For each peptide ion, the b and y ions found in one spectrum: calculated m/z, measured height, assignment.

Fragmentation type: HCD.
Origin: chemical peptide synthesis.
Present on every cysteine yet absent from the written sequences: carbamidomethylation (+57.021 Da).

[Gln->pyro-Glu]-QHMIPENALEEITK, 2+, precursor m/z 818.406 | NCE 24
(248.160,20) y2
(249.098,140) b2
(361.245,10) y3
(380.139,560) b3
(490.287,20) y4
(493.223,590) b4
(572.298,20) y10 2+
(619.330,10) y5
(628.840,10) y11 2+
(732.414,10) y6
(803.451,10) y7
(904.398,10) b8
(917.494,20) y8
(1046.536,10) y9
(1143.589,1000) y10
(1256.673,50) y11
(1275.567,10) b11
(1387.714,20) y12

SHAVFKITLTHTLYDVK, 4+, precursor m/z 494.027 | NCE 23
(147.113,100) y1
(225.098,200) b2
(246.181,690) y2
(296.135,50) b3
(335.687,30) b6 2+
(369.705,30) y6 2+
(392.229,100) b7 2+
(395.204,80) b4
(412.568,50) b11 3+
(435.247,40) y11 3+
(438.235,20) y7 2+
(442.753,20) b8 2+
(446.251,80) b12 3+
(477.945,30) y12 3+
(483.945,40) b13 3+
(488.759,30) y8 2+
(499.295,10) b9 2+
(524.271,60) y4
(526.968,10) y13 3+
(538.300,10) b14 3+
(542.272,90) b5
(545.301,60) y9 2+
(549.819,10) b10 2+
(559.991,20) y14 3+
(576.642,1000) b15 3+
(583.670,190) y15 3+
(595.824,210) y10 2+
(618.348,50) b11 2+
(629.356,10) y16 3+
(637.356,50) y5
(652.366,90) y11 2+
(668.872,30) b12 2+
(670.367,70) b6
(716.414,10) y12 2+
(725.414,20) b13 2+
(738.403,50) y6
(864.459,40) b15 2+

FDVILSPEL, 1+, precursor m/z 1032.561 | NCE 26
(261.145,20) y2
(263.103,50) b2
(358.197,1000) y3
(362.171,440) b3
(445.229,620) y4
(475.255,460) b4
(558.313,170) y5
(588.339,230) b5
(671.397,40) y6
(675.371,440) b6
(772.424,20) b7
(901.467,80) b8

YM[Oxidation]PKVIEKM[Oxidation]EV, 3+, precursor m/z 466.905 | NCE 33
(118.086,400) y1
(311.106,780) b2
(394.164,450) y3
(496.278,410) y8 2+
(522.259,630) y4
(544.805,1000) y9 2+
(618.322,250) y10 2+
(635.322,380) b5
(651.302,590) y5
(748.406,120) b6
(764.386,750) y6
(863.454,580) y7
(991.549,130) y8
(1005.544,110) b8

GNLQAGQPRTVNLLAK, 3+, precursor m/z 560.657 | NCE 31
(147.113,90) y1
(172.072,280) b2
(218.150,140) y2
(285.156,160) b3
(331.234,40) y3
(413.214,10) b4
(444.318,10) y4
(484.251,10) b5
(506.319,120) y9 2+
(558.361,10) y5
(570.348,20) y10 2+
(598.859,370) y11 2+
(634.378,1000) y12 2+
(698.407,610) y13 2+
(754.949,210) y14 2+
(1011.631,30) y9

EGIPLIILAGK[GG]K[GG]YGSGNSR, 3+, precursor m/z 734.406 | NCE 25
(175.119,30) y1
(187.071,420) b2
(262.151,20) y2
(300.155,240) b3
(376.194,20) y3
(397.208,30) b4
(433.215,60) y4
(491.739,30) y8 2+
(510.292,60) b5
(520.247,60) y5
(577.269,300) y6
(612.808,60) y9 2+
(623.376,60) b6
(641.318,310) y10 2+
(676.837,440) y11 2+
(733.379,470) y12 2+
(736.460,30) b7
(740.332,270) y7
(789.921,600) y13 2+
(846.463,440) y14 2+
(903.005,130) y15 2+
(920.582,40) b9
(951.531,1000) y16 2+
(982.470,120) y8
(1281.629,110) y10
(1352.667,90) y11
(1465.751,50) y12

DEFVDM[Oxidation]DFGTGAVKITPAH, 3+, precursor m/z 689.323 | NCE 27
(156.077,440) y1
(245.077,560) b2
(324.167,200) y3
(392.145,380) b3
(425.214,90) y4
(447.264,30) y9 2+
(491.214,80) b4
(497.788,30) y10 2+
(526.298,70) y11 2+
(538.298,40) y5
(599.833,100) y12 2+
(606.241,20) b5
(657.346,170) y13 2+
(666.393,70) y6
(730.864,180) y14 2+
(765.462,20) y7
(788.377,1000) y15 2+
(837.911,410) y16 2+
(893.520,60) y9
(911.446,190) y17 2+
(994.568,30) y10
(1051.589,50) y11

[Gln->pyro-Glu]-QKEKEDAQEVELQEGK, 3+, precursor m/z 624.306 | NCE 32
(147.113,170) y1
(204.134,260) y2
(240.134,230) b2
(287.663,30) y5 2+
(333.177,260) y3
(369.177,160) b3
(401.719,40) y7 2+
(406.693,100) b7 2+
(461.235,260) y4
(470.722,210) b8 2+
(497.272,80) b4
(535.243,340) b9 2+
(574.320,530) y5
(584.778,70) b10 2+
(626.314,100) b5
(649.299,40) b11 2+
(703.362,1000) y6
(705.841,30) b12 2+
(741.341,180) b6
(751.870,30) y13 2+
(802.430,630) y7
(812.378,270) b7
(816.392,40) y14 2+
(931.473,430) y8
(940.437,180) b8
(1059.532,40) y9
(1069.480,270) b9
(1168.548,30) b10

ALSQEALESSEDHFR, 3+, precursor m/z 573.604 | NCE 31
(175.119,750) y1
(185.128,570) b2
(322.187,140) y2
(352.162,20) y5 2+
(395.678,60) y6 2+
(439.194,230) y7 2+
(459.246,400) y3
(503.715,250) y8 2+
(529.262,30) b5
(560.257,320) y9 2+
(574.273,220) y4
(595.775,410) y10 2+
(660.297,430) y11 2+
(703.316,180) y5
(724.326,30) y12 2+
(767.842,240) y13 2+
(790.348,450) y6
(877.380,1000) y7
(1006.422,860) y8
(1016.490,80) b10
(1119.506,410) y9
(1190.544,220) y10
(1319.586,120) y11

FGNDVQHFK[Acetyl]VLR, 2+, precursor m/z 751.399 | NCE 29
(175.119,240) y1
(205.097,70) b2
(288.203,150) y2
(319.140,80) b3
(387.271,160) y3
(421.256,100) y6 2+
(434.167,410) b4
(485.285,20) y7 2+
(533.235,110) b5
(534.819,180) y8 2+
(557.377,280) y4
(558.267,10) b9 2+
(592.333,190) y9 2+
(649.354,280) y10 2+
(661.294,60) b6
(677.865,440) y11 2+
(704.445,550) y5
(798.353,160) b7
(841.504,1000) y6
(945.421,110) b8
(969.563,970) y7
(1068.631,230) y8
(1115.527,120) b9
(1183.658,90) y9
(1214.595,100) b10
(1297.701,30) y10
(1327.679,90) b11
(1354.723,40) y11

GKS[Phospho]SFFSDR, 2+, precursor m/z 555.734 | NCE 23
(175.119,240) y1
(186.124,1000) b2
(290.146,50) y2
(353.122,120) b3
(377.178,250) y3
(524.246,390) y4
(527.224,110) y8 2+
(587.223,90) b5
(671.315,240) y5
(734.291,60) b6
(758.347,570) y6
(925.345,670) y7
(936.350,150) b8

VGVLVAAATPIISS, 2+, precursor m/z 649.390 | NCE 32
(106.050,150) y1
(157.097,30) b2
(193.082,1000) y2
(256.166,390) b3
(306.166,130) y3
(369.250,430) b4
(468.318,200) b5
(516.303,260) y5
(539.355,150) b6
(610.392,180) b7
(617.350,100) y6
(681.429,220) b8
(782.477,330) b9
(830.462,20) y9
(879.530,60) b10
(992.614,210) b11

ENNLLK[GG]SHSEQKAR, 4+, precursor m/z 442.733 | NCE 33
(175.119,170) y1
(187.629,10) y3 2+
(240.133,30) y6 3+
(244.093,120) b2
(246.156,310) y2
(251.658,90) y4 2+
(285.819,30) y7 3+
(314.830,100) y8 3+
(316.180,20) y5 2+
(358.136,90) b3
(359.696,220) y6 2+
(374.251,210) y3
(379.860,80) b9 3+
(395.543,160) y9 3+
(428.225,420) y7 2+
(433.237,570) y10 3+
(470.932,140) y11 3+
(471.741,1000) y8 2+
(502.310,250) y4
(508.946,20) y12 3+
(531.938,30) b13 3+
(584.304,130) b5
(592.810,940) y9 2+
(631.352,180) y5
(633.807,10) b10 2+
(649.352,820) y10 2+
(705.894,160) y11 2+
(718.384,480) y6
(762.916,20) y12 2+
(797.403,10) b13 2+
(855.443,120) y7
(942.475,170) y8

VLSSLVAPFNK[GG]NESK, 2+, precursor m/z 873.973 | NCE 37
(147.113,100) y1
(213.160,620) b2
(234.145,140) y2
(300.192,160) b3
(387.224,260) b4
(477.230,150) y4
(500.308,160) b5
(539.270,150) y8 2+
(719.368,320) y5
(833.411,270) y6
(980.480,150) y7
(1077.532,1000) y8
(1148.569,610) y9
(1247.638,210) y10